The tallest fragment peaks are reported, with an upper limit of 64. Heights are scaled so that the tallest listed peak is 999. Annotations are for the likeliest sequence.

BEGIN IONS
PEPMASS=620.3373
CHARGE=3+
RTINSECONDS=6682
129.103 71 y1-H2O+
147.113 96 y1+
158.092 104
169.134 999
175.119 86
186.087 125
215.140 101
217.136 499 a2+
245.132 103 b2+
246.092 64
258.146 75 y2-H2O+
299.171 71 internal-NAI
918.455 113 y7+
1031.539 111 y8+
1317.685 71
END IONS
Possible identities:
* LMNAITALLEEIRDEK (leaning)
* LMNAITALLEELRDEK (doubtful)
Measured neutral mass: 1857.990 Da

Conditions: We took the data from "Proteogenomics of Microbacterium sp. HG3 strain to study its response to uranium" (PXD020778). This sample is of Microbacterium sp. origin. Sample conditions: strain: HG3. Peptides were produced with trypsin as the protease. Spectra were acquired on Q Exactive HF.